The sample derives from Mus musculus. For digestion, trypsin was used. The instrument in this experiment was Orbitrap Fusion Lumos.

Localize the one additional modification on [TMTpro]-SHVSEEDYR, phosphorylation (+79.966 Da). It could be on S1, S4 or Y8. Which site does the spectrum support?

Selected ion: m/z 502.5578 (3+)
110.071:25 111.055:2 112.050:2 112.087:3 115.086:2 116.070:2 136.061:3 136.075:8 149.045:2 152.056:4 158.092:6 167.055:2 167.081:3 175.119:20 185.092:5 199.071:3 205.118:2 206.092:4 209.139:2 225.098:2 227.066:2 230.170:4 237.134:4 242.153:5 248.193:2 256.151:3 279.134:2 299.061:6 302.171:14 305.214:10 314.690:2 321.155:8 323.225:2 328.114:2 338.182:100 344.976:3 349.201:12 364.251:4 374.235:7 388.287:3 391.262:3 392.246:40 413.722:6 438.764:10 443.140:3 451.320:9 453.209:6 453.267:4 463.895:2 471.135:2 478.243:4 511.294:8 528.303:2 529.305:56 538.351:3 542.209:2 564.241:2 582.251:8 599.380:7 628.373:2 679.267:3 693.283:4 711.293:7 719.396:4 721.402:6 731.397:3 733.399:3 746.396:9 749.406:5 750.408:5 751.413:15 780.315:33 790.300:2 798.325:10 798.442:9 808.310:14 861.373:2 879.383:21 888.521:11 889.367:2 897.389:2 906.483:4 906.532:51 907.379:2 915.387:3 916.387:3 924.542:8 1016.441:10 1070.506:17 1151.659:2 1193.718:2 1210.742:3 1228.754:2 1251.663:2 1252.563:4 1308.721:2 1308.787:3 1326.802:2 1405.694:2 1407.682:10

S4, not S1, is consistent with b3++ at 314.690, b1 at 392.246 and b2 at 529.305. S4 fits y2 at 338.182, y4 at 582.251 and y5 at 711.293; the alternative, Y8, fails to. The site turns out to be S4: [TMTpro]-SHVS[Phospho]EEDYR.

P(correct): 99%
Peak labels: y2 = 338.182, b2 = 529.305, b1 = 392.246, y6-H3PO4 = 780.315, imm H = 110.071, y7-H3PO4 = 879.383, y1 = 175.119, b7-H3PO4 = 1070.506, b4-H3PO4++ = 349.201, y8-H3PO4 = 1016.441, intact tag = 305.214, y2-NH3 = 321.155, imm Y = 136.075, y4 = 582.251, b2-H2O = 511.294, y5 = 711.293, y3 = 453.209, y1-NH3 = 158.092, b5-H3PO4++ = 413.722, b6-H3PO4++ = 478.243, HV internal = 237.134, a1 = 364.251, y5-H2O = 693.283, b2-H2O++ = 256.151, imm R-NH3 = 112.087, b3++ = 314.690, y4-H2O = 564.241, b3 = 628.373, HV-CO internal = 209.139